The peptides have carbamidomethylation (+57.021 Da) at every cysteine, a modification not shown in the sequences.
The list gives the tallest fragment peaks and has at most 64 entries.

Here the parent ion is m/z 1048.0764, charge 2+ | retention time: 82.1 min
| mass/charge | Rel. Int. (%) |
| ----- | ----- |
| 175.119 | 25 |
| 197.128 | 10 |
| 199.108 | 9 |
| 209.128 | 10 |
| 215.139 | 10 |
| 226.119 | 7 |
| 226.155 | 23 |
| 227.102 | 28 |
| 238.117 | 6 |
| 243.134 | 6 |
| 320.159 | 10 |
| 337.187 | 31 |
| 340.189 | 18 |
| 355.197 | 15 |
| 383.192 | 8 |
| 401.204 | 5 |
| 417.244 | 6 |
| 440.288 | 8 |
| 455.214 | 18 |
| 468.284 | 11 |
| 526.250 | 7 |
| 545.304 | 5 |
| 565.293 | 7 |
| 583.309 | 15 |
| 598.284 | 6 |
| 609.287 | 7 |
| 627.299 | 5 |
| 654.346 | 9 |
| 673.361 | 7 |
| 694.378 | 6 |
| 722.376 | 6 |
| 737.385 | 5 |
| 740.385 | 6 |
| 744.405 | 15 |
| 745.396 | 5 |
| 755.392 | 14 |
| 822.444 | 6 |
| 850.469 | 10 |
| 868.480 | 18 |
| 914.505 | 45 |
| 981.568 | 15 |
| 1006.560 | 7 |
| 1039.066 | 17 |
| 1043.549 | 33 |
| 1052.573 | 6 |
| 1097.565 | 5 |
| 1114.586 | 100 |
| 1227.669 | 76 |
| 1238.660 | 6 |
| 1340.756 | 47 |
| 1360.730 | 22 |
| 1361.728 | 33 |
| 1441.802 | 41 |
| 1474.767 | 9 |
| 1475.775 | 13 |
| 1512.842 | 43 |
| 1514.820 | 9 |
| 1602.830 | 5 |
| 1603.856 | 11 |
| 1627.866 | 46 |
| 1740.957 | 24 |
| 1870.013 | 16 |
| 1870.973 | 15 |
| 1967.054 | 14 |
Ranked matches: {"KPEIDATLIAEGIAQQLER": "very strong"}
Mods: none; Calculated monoisotopic mass: 2094.1321 Da; Backbone bonds with an ion: 17 of 18; Order not fixed by the main ion series: L17-E18
Matched peaks: 175.119 y1, 197.128 int(TL-H2O), 199.108 int(PE-CO), 209.128 b2-NH3, 215.139 int(TL), 226.155 b2, 227.102 int(PE), 243.134 int(EI), 337.187 b3-H2O, 340.189 int(PEI), 355.197 b3, 401.204 int(IDAT), 417.244 y3, 440.288 a4, 455.214 int(PEID), 468.284 b4, 526.250 int(PEIDA), 545.304 y4, 565.293 b5-H2O, 583.309 b5, 627.299 int(PEIDAT), 654.346 b6, 673.361 y5, 737.385 b7-H2O, 744.405 y6, 755.392 b7, 850.469 b8-H2O, 868.480 b8, 914.505 y8, 981.568 b9, 1039.066 prec-H2O++, 1043.549 y9, 1097.565 y10-NH3, 1114.586 y10, 1227.669 y11, 1238.660 b12, 1340.756 y12, 1441.802 y13, 1512.842 y14, 1627.866 y15, 1740.957 y16, 1870.013 y17, 1967.054 y18

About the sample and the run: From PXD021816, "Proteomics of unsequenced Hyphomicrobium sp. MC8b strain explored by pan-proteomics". Source organism: Hyphomicrobium sp. MC8b. Conditions of this sample: strain: MC8b; material: cells; medium: mineral minimal medium; time: exponential phase; genome: PRJEB40967. The proteins had been digested by trypsin. Acquired on Q Exactive HF.